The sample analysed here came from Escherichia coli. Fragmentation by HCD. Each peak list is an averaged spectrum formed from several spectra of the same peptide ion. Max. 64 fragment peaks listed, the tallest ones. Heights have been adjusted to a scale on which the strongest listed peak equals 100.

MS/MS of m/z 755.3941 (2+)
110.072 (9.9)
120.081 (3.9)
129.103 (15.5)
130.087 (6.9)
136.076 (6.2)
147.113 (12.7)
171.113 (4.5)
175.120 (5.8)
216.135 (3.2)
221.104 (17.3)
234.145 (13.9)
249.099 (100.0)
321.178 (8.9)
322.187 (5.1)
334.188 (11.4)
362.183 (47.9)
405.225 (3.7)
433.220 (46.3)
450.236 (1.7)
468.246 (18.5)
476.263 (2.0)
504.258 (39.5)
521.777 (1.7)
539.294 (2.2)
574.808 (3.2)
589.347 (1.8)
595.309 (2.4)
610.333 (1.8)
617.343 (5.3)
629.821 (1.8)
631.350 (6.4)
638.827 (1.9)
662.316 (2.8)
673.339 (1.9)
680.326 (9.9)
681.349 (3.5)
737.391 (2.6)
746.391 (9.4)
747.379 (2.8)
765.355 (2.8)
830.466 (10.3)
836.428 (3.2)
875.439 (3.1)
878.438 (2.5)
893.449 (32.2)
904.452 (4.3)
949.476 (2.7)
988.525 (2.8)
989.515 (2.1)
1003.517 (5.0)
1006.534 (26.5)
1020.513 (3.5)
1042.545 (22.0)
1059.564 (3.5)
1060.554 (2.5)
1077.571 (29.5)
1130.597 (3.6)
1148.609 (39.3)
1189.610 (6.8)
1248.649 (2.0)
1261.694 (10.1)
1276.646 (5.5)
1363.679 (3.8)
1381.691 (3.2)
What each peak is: 110.072 [imm. H], 120.081 [imm. F], 129.103 [y1-H2O], 130.087 [y1-NH3], 147.113 [y1], 171.113 [internal LG], 216.135 [y2-H2O], 221.104 [a2], 234.145 [y2], 249.099 [b2], 321.178 [y3], 322.187 [internal HIA], 334.188 [a3], 362.183 [b3], 405.225 [a4], 433.220 [b4], 450.236 [y4-H2O], 468.246 [y4], 476.263 [a5], 504.258 [b5], 521.777 [b10^2], 539.294 [y10^2], 574.808 [y11^2], 589.347 [a6], 595.309 [b11^2], 617.343 [b6], 629.821 [b12-H2O^2], 631.350 [y12^2], 638.827 [b12^2], 662.316 [y6-H2O], 673.339 [b13-H2O^2], 680.326 [y6], 746.391 [parent-H2O^2], 830.466 [b8], 836.428 [y7], 875.439 [y8-H2O], 893.449 [y8], 988.525 [y9-H2O], 989.515 [y9-NH3], 1006.534 [y9], 1042.545 [b10], 1059.564 [y10-H2O], 1060.554 [y10-NH3], 1077.571 [y10], 1130.597 [y11-H2O], 1148.609 [y11], 1189.610 [b11], 1248.649 [a12], 1261.694 [y12], 1276.646 [b12], 1363.679 [b13]
Proposed peptide: Q(pyro)HIAALGRPDFSSK (firm, 99%)
Modified residues: cyclisation to pyroglutamate on Q1; Formula: C67H104N20O20; Theoretical neutral mass: 1508.7736 Da; Matched intensity: 93%; Cleavages seen: 11 of 13